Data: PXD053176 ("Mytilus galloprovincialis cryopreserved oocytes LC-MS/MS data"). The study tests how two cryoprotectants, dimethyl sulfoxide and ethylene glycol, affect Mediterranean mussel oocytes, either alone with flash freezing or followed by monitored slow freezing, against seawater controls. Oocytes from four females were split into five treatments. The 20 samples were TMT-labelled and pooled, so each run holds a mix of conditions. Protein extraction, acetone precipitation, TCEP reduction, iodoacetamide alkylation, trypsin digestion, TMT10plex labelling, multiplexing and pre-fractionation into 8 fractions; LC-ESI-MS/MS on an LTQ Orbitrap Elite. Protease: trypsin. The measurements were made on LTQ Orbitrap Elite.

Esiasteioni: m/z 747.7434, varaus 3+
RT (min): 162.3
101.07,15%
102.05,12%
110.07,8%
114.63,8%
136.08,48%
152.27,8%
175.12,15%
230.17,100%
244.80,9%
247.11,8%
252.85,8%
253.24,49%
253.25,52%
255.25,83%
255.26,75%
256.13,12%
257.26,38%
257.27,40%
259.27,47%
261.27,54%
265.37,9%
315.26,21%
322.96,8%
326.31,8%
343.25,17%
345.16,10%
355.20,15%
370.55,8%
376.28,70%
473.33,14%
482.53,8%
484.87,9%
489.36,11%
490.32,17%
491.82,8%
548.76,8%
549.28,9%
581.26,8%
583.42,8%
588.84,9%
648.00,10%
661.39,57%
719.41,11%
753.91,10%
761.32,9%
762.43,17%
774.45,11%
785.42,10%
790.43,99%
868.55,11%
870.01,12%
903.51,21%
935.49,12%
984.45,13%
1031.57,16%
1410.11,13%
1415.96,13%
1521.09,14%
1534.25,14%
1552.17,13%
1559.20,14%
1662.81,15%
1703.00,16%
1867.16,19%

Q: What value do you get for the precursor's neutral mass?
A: 2240.208 Da, i.e. (m/z − 1.00728) × 3.

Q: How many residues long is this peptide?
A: The peptide has 15 residues.

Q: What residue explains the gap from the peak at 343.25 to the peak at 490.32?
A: gap=147.07; residue=phenylalanine (F); residue mass=147.07

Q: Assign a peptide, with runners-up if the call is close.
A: (+229.16)-IFGNELQYINTDDIK(+229.16), probability 0.99

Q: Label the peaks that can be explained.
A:
imm(Q)	101.07
imm(E)	102.05
imm(Y)	136.08
intact tag	230.17
a1	315.26
b1	343.25
y1	376.28
y2	489.36
b2	490.32
b4	661.39
y4	719.41
a5	762.43
b5	790.43
b6	903.51
b7	1031.57

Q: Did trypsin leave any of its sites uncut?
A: No missed sites.

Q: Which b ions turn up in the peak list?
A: b1, b2, b4, b5, b6 and b7.